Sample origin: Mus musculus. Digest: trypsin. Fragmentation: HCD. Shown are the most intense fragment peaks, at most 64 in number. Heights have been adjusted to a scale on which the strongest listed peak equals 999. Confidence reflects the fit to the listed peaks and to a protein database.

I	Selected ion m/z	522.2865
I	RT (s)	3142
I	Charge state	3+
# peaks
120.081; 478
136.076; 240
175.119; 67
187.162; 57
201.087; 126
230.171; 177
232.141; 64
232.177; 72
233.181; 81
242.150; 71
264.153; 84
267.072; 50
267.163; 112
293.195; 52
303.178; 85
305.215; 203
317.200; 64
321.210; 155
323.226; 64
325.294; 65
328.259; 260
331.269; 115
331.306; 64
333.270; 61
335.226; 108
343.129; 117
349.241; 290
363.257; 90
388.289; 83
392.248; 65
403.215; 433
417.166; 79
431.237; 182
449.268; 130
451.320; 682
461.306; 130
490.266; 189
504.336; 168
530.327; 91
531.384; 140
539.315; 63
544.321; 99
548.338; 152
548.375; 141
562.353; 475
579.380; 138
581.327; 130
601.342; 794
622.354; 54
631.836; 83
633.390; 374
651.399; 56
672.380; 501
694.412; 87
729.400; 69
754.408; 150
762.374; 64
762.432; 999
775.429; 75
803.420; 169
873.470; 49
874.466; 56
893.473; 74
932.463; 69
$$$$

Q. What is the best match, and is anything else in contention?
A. (tmtpro)-GSLAEMAGLQAGR
P(correct): 0.99
Alternative assignments: none close

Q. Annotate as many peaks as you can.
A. y1 +R = 175.119 | y2 +G = 232.141 | y3 +A = 303.178 | y4 +Q = 431.237 | y5 +L = 544.321 | y6 +G = 601.342 | y7 +A = 672.380 | y8 +M = 803.420 | y9 +E = 932.463 | b2 +(tmtpro)-GS = 449.268 | b3 +L = 562.353 | b4 +A = 633.390 | b5 +E = 762.432 | b6 +M = 893.473 | y5-NH3²⁺ = 264.153 | internal-AGL = 242.150 | cleaved tag = 305.215

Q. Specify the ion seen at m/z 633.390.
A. m/z 633.390 corresponds to b4, i.e. the first 4 residues (GSLA), charge 1+.

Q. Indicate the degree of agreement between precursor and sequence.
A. Calc. m/z 522.2861, error +0.8 ppm.

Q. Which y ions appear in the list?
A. y1, y2, y3, y4, y5, y6, y7, y8 and y9.